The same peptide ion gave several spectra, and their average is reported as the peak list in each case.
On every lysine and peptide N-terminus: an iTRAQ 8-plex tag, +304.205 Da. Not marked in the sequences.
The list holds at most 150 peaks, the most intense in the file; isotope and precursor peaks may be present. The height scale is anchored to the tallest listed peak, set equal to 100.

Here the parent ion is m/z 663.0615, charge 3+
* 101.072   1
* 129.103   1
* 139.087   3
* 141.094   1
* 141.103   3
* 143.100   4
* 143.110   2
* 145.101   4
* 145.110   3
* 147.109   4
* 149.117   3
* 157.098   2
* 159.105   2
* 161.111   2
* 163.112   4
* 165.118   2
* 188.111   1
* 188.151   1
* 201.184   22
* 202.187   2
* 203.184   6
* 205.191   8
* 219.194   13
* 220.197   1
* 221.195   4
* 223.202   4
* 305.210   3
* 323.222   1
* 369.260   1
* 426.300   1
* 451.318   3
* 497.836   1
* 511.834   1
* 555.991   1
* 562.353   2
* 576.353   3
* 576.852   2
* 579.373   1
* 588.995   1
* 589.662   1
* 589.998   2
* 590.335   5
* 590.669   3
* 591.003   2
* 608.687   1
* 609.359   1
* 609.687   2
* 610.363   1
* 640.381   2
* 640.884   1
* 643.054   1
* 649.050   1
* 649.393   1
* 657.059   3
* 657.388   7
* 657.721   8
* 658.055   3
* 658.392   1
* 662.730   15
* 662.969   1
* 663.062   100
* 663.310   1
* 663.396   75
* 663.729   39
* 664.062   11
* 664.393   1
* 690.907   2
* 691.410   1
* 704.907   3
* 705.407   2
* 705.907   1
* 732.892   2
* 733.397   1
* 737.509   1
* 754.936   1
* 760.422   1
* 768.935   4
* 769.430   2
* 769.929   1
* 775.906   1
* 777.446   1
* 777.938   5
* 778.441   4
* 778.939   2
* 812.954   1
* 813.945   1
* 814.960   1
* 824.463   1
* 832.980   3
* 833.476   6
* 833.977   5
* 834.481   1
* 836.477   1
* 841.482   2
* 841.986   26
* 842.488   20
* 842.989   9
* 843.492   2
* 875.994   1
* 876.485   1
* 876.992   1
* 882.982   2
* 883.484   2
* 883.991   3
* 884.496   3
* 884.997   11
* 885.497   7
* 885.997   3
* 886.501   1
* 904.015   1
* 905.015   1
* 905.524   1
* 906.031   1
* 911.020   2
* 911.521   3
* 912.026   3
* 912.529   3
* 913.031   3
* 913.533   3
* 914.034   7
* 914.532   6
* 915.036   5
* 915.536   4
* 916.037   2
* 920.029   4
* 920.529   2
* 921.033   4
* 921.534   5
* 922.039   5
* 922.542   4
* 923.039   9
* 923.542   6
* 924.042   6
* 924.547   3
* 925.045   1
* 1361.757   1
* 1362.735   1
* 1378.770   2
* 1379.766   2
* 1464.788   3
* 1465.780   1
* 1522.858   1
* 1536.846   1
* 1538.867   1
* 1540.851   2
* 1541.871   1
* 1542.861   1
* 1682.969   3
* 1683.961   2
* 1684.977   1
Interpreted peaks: y1 451.32 | y2 579.37 | y4 836.48 | b1 737.51 | b1++ 369.26 | b3++ 511.83 | b4++ 576.35 | b5++ 640.38 | b6++ 704.91 | b7 1536.85 | b7++ 768.94 | y2-NH3 562.35 | b7-NH3++ 760.42 | parent-H2O+++ 657.06 | parent-NH3+++ 657.39 | parent+++ 663.06 | Imm-Q 101.07 | tag ion 305.21 | b4++ 13C 576.85 | b5++ 13C 640.88 | parent-NH3+++ 13C 657.72 | parent-NH3+++ 13C2 658.06 | parent-NH3+++ 13C3 658.39 | parent+++ 13C 663.40 | parent+++ 13C2 663.73 | parent+++ 13C3 664.06 | b6++ 13C 705.41 | b6++ 13C2 705.91 | b7++ 13C 769.43 | b7++ 13C2 769.93
Best match: KREEQEQK
Confidence: high
Modified residues: only the fixed ones
Calculated mass: 1986.1626 Da
Matched intensity: 42%
Bonds covered: 6 of 7
Protein: PhoH-like protein (ybeZ, P0A9K3)
Organism: Escherichia coli
Order not shown by the fragments: R2-E3

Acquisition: The material is from Escherichia coli. Fragmentation was carried out by HCD.